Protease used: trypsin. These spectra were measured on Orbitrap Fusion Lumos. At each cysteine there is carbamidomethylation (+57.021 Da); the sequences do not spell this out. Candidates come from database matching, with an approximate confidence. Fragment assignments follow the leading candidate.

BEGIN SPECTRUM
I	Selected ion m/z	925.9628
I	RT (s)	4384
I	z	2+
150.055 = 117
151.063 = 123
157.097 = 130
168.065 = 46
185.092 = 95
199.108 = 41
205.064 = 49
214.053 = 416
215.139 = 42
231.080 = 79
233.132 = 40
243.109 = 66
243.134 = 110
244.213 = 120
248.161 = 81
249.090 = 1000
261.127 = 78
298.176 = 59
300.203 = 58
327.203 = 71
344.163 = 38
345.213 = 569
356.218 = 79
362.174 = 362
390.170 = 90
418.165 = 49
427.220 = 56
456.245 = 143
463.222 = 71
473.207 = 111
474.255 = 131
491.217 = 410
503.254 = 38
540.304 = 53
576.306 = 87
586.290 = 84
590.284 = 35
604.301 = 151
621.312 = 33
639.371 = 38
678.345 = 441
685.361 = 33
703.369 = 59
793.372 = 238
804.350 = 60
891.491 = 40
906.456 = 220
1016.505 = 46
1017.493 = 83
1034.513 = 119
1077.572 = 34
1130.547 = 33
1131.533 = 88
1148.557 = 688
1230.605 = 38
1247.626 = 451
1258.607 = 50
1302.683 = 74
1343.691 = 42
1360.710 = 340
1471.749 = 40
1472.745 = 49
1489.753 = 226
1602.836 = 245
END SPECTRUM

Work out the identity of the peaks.
185.09 → b2-CH4SO+
199.11 → int. PT
215.14 → int. LE-CO
231.08 → b2-H2O+
233.13 → int. M[Oxidation]L-CO
243.11 → int. NQ
243.13 → int. LE
248.16 → y2+
249.09 → b2+
261.13 → int. M[Oxidation]L
298.18 → b3-CH4SO+
327.20 → y3-H2O+
344.16 → b3-H2O+
345.21 → y3+
356.22 → int. LEL
362.17 → b3+
390.17 → int. M[Oxidation]LE
427.22 → b4-CH4SO+
456.25 → y4-H2O+
463.22 → a4+
473.21 → b4-H2O+
474.26 → y4+
491.22 → b4+
503.25 → int. M[Oxidation]LEL
540.30 → b5-CH4SO+
576.31 → a5+
586.29 → b5-H2O+
604.30 → b5+
639.37 → b6-CH4SO+
678.35 → y6+
685.36 → b6-H2O+
703.37 → b6+
793.37 → y7+
906.46 → y8+
1016.51 → y9-H2O+
1017.49 → y9-NH3+
1034.51 → y9+
1130.55 → y10-H2O+
1131.53 → y10-NH3+
1148.56 → y10+
1230.61 → b11+
1247.63 → y11+
1343.69 → y12-NH3+
1360.71 → y12+
1471.75 → y13-H2O+
1472.75 → y13-H2O+ 13C
1489.75 → y13+
1602.84 → y14+

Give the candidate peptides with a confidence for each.
TM[Oxidation]LELVNQLDGFEPTK
Assignment confidence: high, 99%

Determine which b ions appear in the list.
b2, b3, b4, b5, b6 and b11.

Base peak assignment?
m/z 249.090 = b2+; the first 2 residues (TM), charge 1+.